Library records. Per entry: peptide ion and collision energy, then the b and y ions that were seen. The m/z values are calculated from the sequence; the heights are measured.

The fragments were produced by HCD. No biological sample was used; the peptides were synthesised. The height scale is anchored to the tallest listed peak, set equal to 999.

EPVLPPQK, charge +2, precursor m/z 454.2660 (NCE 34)
147.113	125	y1
227.103	19	b2
235.142	30	y4 2+
275.171	57	y2
326.171	9	b3
372.224	252	y3
389.745	6	y7 2+
469.277	999	y4
582.361	82	y5
681.429	41	y6

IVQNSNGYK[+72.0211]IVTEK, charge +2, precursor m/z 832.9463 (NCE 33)
147.113	300	y1
213.160	477	b2
276.155	233	y2
341.218	242	b3
377.203	999	y3
455.261	47	b4
476.271	805	y4
476.771	28	y7 2+
542.293	63	b5
589.356	520	y5
726.870	28	y12 2+
789.472	503	y6
876.421	22	b8
952.535	206	y7
1009.556	523	y8
1076.537	31	b9
1123.599	359	y9
1189.621	31	b10
1210.631	485	y10
1324.674	615	y11
1452.733	199	y12
1551.801	21	y13

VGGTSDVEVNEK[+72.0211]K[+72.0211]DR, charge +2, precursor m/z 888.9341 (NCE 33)
157.097	99	b2
175.119	914	y1
214.119	102	b3
315.166	146	b4
490.262	206	y3
517.225	178	b6
690.378	266	y4
819.421	212	y5
933.464	746	y6
1032.532	643	y7
1161.575	999	y8
1260.643	388	y9
1375.670	283	y10
1462.702	330	y11

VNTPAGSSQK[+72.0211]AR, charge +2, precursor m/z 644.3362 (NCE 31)
175.119	666	y1
214.119	739	b2
246.156	170	y2
315.166	344	b3
412.219	34	b4
438.730	3	y8 2+
446.272	88	y3
483.256	12	b5
487.257	814	y9 2+
521.762	2	b10 2+
537.781	208	y10 2+
540.278	8	b6
574.331	57	y4
627.310	762	b7
661.363	100	y5
748.395	120	y6
805.416	558	y7
876.453	319	y8
973.506	999	y9
1074.554	116	y10
1188.597	12	y11